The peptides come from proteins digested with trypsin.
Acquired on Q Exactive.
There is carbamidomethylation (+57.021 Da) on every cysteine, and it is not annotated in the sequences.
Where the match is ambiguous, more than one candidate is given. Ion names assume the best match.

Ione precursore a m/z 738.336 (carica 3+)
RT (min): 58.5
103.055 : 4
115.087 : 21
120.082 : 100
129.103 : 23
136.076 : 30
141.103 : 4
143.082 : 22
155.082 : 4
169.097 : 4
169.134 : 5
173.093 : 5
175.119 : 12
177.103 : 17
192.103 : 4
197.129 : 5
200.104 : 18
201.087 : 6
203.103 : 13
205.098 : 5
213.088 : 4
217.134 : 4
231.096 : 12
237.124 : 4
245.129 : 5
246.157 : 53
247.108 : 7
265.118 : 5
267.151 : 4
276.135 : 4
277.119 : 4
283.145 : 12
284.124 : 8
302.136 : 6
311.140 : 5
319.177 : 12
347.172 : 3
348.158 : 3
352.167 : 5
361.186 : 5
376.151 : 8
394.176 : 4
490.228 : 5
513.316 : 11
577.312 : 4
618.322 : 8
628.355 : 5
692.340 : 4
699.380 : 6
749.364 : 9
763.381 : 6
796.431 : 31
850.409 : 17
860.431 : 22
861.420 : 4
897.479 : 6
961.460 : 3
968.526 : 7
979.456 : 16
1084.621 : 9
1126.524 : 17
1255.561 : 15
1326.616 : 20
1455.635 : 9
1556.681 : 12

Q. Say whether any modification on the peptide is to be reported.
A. No, there is none to report.

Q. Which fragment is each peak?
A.
120.082 immonium F
246.157 y(2)
136.076 immonium Y
143.082 b(2)
115.087 a(2)
1326.616 y(11)
200.104 b(3)
1126.524 y(9)
850.409 y(7)
177.103 int GF-CO
979.456 y(8)
1255.561 y(10)
203.103 int TE-CO
231.096 int TE
319.177 a(4)
1556.681 y(13)
283.145 int FY-CO
175.119 y(1)
1455.635 y(12)
749.364 y(6)
284.124 int TEA-H2O
618.322 y(5)
247.108 int YT-H2O
302.136 int TEA
201.087 int EA
311.140 int FY
361.186 y(3)
205.098 int GF
352.167 int GFF
265.118 int YT
173.093 int EA-CO
490.228 y(4)
237.124 int YT-CO
276.135 int AGF
277.119 int EF
213.088 int TE-H2O
348.158 int AEF
347.172 b(4)

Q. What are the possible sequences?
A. AAGFFYTEAEFETMKEDAR (0.99)
Further peaks fit a co-eluting peptide: KLPVLNFSAGGVATPADAALM(ox)R, charge 3, m/z 739.07; its peaks: y(5) 577.312, y(6) 692.340, y(7) 763.381, y(8) 860.431, b(11) 1084.621